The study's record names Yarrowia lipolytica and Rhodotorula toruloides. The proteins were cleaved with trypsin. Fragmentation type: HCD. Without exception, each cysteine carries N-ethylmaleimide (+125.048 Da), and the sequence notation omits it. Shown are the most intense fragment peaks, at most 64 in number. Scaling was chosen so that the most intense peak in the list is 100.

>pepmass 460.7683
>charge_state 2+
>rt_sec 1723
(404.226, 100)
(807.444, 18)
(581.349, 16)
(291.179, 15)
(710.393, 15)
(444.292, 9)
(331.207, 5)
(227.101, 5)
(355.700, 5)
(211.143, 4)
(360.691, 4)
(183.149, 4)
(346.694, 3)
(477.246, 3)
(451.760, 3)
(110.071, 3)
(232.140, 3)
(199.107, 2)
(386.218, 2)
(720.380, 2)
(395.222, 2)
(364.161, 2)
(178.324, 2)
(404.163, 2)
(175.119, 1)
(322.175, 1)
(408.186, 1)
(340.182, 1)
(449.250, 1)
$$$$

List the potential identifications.
IPEHLVGR
Confidence: near certain
Could also be: n/a

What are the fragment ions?
404.226  y_7 2+
807.444  y_7
581.349  y_5
291.179  y_5 2+
710.393  y_6
444.292  y_4
331.207  y_3
227.101  internal-PE
355.700  y_6 2+
211.143  b_2
183.149  a_2
346.694  y_6-H2O 2+
477.246  b_4
451.760  precursor-H2O 2+
110.071  imm H
232.140  y_2
199.107  internal-PE-CO
395.222  y_7-H2O 2+
364.161  internal-PEH
175.119  y_1
322.175  b_3-H2O
340.182  b_3
449.250  a_4

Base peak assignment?
Identity of m/z 404.226: y_7 2+ - the last 7 residues (PEHLVGR), charge 2+.

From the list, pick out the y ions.
y1, y2, y3, y4, y5, y6 and y7.

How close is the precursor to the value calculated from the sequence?
Calculated m/z: 460.7693; error: -2.1 ppm.